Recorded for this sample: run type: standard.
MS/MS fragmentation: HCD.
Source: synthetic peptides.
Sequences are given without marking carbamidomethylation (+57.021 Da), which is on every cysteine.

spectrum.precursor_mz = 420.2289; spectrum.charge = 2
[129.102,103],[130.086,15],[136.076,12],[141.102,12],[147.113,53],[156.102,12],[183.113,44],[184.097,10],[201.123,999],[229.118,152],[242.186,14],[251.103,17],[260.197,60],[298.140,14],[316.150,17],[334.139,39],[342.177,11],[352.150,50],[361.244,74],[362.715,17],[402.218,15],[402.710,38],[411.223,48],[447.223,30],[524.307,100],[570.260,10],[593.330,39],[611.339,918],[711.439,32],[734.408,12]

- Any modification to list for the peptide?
  No, none.

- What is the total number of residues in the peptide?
  7 residues long.

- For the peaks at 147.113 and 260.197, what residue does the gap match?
  The interval measures 113.084 and matches leucine or isoleucine (L/I), residue mass 113.084.

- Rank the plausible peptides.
  DLSYTLK
Certainty: very strong

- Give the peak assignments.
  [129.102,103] y1-H2O,[130.086,15] y1-NH3,[136.076,12] Imm-Y,[141.102,12] ?,[147.113,53] y1,[156.102,12] ?,[183.113,44] ?,[184.097,10] ?,[201.123,999] a2,[229.118,152] b2,[242.186,14] y2-H2O,[251.103,17] internal SY,[260.197,60] y2,[298.140,14] b3-H2O,[316.150,17] b3,[334.139,39] internal SYT-H2O,[342.177,11] ?,[352.150,50] internal SYT,[361.244,74] y3,[362.715,17] y6²⁺,[402.218,15] ?,[402.710,38] ?,[411.223,48] precursor-H2O²⁺,[447.223,30] ?,[524.307,100] y4,[570.260,10] ?,[593.330,39] y5-H2O,[611.339,918] y5,[711.439,32] ?,[734.408,12] ?

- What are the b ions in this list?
  b2 and b3.